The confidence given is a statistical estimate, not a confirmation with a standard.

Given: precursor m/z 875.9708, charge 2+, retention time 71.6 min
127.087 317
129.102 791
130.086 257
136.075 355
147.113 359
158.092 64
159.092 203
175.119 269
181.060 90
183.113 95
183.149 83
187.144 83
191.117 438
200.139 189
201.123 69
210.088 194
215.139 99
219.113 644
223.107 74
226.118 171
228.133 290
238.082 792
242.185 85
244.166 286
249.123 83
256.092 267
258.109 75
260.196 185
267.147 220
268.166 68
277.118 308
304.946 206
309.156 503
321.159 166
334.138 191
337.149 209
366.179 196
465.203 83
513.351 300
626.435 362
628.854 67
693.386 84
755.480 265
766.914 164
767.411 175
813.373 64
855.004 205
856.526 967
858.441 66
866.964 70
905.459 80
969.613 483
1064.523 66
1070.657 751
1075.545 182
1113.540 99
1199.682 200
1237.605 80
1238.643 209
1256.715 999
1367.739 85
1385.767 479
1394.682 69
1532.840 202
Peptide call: AFFEGETITEIRLPK, confident, 99%
Chemical formula: C81H127N19O24; Calculated monoisotopic mass: 1749.9301 Da; Backbone bonds with an ion: 13 of 14; Observed mass: 1749.927 Da; Order taken from the database: A1-F2
Fragment annotation:
147.113,y1
244.166,y2
513.351,y4
626.435,y5
755.480,y6
856.526,y7
969.613,y8
1070.657,y9
1199.682,y10
1256.715,y11
628.854,y11(2+)
1385.767,y12
693.386,y12(2+)
1532.840,y13
766.914,y13(2+)
219.113,b2
366.179,b3
1394.682,b12
129.102,y1-H2O
130.086,y1-NH3
1367.739,y12-H2O
191.117,a2
866.964,prec-H2O(2+)
187.144,int. TI-CO
215.139,int. TI
249.123,int. FE-CO
277.118,int. FE
334.138,int. FEG
767.411,y13(2+) M+1

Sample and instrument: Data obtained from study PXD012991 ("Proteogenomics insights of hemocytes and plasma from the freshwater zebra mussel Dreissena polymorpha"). The origin of the sample is Dreissena polymorpha. Proteolytic enzyme: trypsin. Acquired on Q Exactive.